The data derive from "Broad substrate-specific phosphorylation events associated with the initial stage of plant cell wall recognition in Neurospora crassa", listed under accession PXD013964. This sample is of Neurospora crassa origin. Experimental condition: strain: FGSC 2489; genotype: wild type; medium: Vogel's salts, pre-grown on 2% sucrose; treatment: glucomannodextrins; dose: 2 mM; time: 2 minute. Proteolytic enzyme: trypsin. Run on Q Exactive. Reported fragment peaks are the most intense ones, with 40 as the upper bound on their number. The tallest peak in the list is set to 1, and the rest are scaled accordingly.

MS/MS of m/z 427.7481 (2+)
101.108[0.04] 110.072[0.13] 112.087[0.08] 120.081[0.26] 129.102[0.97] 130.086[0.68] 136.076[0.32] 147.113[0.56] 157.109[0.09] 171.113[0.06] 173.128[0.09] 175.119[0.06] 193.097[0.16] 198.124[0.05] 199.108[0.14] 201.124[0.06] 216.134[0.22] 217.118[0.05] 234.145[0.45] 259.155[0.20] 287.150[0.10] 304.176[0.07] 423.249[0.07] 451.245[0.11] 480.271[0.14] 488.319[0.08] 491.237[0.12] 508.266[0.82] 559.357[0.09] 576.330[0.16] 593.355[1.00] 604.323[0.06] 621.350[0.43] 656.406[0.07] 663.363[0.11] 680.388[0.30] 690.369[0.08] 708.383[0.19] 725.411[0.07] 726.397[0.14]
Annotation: 147.11 = y1 +K, 234.15 = y2 +S, 304.18 = b2 +RF, 451.25 = b3 +F, 508.27 = b4 +G, 621.35 = b5 +L, 708.38 = b6 +S, 129.10 = y1-18, 130.09 = y1-17, 216.13 = y2-18, 217.12 = y2-17, 287.15 = b2-17, 491.24 = b4-17, 604.32 = b5-17, 690.37 = b6-18, 423.25 = a3, 480.27 = a4, 593.36 = a5, 680.39 = a6, 171.11 = internal GL, 173.13 = internal LS-28, 201.12 = internal LS, 101.11 = imm K, 112.09 = imm R-17, 120.08 = imm F
Leading candidate: RFFGLSK (high)
Modified residues: none
Chemical formula: C41H63N11O9
Monoisotopic mass: 853.4810 Da
Precursor mass error: +0.7 ppm
Cleavages seen: 5 of 6
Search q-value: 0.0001
From protein: 40S ribosomal protein S6 (NCU08502, V5INQ2)
Species: Neurospora crassa
Order not shown by the fragments: R1-F2